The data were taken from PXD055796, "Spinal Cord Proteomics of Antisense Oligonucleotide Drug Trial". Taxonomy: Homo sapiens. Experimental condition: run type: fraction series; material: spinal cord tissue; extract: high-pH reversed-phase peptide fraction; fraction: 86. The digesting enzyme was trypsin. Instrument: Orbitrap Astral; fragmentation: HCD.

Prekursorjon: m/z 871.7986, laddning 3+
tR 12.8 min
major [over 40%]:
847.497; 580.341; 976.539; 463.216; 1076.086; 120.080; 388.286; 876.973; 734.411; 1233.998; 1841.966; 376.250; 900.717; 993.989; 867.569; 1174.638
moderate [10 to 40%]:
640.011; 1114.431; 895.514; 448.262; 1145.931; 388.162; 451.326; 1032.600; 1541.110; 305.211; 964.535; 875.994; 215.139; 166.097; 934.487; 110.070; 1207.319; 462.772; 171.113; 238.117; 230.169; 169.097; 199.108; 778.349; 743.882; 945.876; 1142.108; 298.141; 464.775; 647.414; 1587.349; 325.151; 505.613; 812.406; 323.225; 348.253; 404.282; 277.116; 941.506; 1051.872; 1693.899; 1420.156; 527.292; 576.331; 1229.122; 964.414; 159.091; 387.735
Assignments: 847.497 b_6 | 580.341 b_3 | 976.539 b_7 | 463.216 y_4 | 1076.086 b_15^2 | 120.080 imm. F | 734.411 b_5 | 376.250 b_1 | 1174.638 b_9 | 895.514 y_5 | 448.262 y_5^2 | 305.211 whole tag | 298.141 internal PAE | 348.253 a_1 | 277.116 y_2-H2O
Possible sequences:
- (tmtpro)-AFGPGLEPTGC(cam)IVDK(tmtpro)PAEF (prob. 90%)
Mods: a TMTpro tag on the N-terminus, carbamidomethylation on C11 and a TMTpro tag on K15 | Theoretical neutral mass: 2612.3806 Da | Matched intensity: 34% | Backbone bonds with an ion: 8 of 18 | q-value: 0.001 | Organism: Homo sapiens | Order taken from the database: F2-G3, P4-G5, P8-T9, G10-D14, P16-F19